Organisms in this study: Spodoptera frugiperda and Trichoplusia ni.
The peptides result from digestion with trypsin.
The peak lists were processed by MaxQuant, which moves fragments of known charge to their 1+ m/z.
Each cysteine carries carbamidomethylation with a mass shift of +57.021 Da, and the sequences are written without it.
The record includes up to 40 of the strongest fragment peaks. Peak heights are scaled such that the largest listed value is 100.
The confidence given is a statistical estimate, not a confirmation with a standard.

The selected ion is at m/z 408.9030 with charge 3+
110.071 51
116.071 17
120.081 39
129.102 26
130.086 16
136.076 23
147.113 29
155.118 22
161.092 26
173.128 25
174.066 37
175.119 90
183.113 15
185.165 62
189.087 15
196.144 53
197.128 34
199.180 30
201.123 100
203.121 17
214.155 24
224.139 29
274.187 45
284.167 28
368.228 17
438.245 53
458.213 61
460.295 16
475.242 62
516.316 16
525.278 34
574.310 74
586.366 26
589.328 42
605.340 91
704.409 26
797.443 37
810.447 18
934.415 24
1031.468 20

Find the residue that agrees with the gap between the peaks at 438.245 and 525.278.
Gap: 87.033 | Match: serine (S) | Residue mass: 87.032

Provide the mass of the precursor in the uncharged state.
M = (m/z − 1.00728) × 3 = 1223.687 Da.

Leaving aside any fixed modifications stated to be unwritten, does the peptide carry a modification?
No, none to report.

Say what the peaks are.
m/z 147.113: y1 +K
m/z 438.245: y4 +PGH
m/z 525.278: y5 +S
m/z 810.447: y8 +ATI
m/z 189.087: b2 +TS
m/z 129.102: y1-H2O
m/z 130.086: y1-NH3
m/z 161.092: a2
m/z 110.071: H immonium

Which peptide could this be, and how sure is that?
TSIIATISPGHK - near certain

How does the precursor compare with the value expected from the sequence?
The mass error is -0.2 ppm, as the calculated m/z is 408.9031.

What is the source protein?
Regulatory protein zeste (SFRICE_000716, A0A2H1WJI6, Spodoptera frugiperda), residues 324 to 335 (not unique: other genes encoding it, 2).